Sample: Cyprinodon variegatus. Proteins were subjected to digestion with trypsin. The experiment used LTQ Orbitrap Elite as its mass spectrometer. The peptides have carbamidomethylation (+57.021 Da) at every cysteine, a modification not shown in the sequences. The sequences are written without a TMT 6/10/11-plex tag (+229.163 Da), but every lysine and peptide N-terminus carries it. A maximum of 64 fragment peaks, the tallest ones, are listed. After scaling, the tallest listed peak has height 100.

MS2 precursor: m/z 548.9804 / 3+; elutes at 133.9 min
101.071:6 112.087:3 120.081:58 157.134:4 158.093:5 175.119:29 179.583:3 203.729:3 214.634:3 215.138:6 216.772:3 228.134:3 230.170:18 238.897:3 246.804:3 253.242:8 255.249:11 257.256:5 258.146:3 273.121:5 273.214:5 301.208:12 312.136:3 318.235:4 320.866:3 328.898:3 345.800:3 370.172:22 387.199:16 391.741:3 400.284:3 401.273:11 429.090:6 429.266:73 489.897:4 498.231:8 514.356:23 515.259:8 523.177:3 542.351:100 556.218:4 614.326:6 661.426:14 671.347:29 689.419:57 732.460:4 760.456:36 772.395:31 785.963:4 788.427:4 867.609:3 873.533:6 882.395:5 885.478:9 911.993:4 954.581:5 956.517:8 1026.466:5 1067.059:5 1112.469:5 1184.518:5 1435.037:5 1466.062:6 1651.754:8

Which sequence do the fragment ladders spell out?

The neutral mass is 1643.919 Da for the 3+ precursor at m/z 548.9804.

y ladder from the C-terminus, baseline water + proton = 19.018:
y1 175.119: +156.101 = R
y3 387.199: +212.080 = tentatively D + P, order unknown
y4 515.259: +128.060 = Q
y5 614.326: +99.067 = V
y6 671.347: +57.021 = G
y7 772.395: +101.048 = T
y8 885.478: +113.083 = L/I
y9 956.517: +71.039 = A
Last y ion to MH+: 688.41 = a gap of unknown composition

b ions, from the N-terminus, starting at a proton (1.007):
b1 301.208: +300.201 = A with the terminal +229.16
b2 429.266: +128.058 = Q
b3 542.351: +113.085 = L/I
b4 689.419: +147.068 = F
b5 760.456: +71.037 = A
b6 873.533: +113.077 = L/I

Putting the steps together: AQLFALTGVQ<gap 212.080>R. This is not a full sequence. Leu and Ile weigh the same, so both are written L.

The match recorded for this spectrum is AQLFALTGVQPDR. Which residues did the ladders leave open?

PD accounts for the 212.080 gap (calc. 212.080).
Whole peptide: calculated 1643.920 Da, measured 1643.919.

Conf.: 99%
Fragment annotation: [(101.071, "imm(Q)"), (112.087, "imm(R-NH3)"), (120.081, "imm(F)"), (158.093, "y1-NH3"), (175.119, "y1"), (215.138, "LT internal"), (228.134, "VQ internal"), (230.170, "whole tag"), (258.146, "TGV internal"), (273.121, "y2-NH3"), (273.214, "a1"), (301.208, "b1"), (370.172, "y3-NH3"), (387.199, "y3"), (401.273, "a2"), (429.266, "b2"), (498.231, "y4-NH3"), (514.356, "a3"), (515.259, "y4"), (542.351, "b3"), (614.326, "y5"), (661.426, "a4"), (671.347, "y6"), (689.419, "b4"), (732.460, "a5"), (760.456, "b5"), (772.395, "y7"), (873.533, "b6"), (885.478, "y8"), (956.517, "y9")]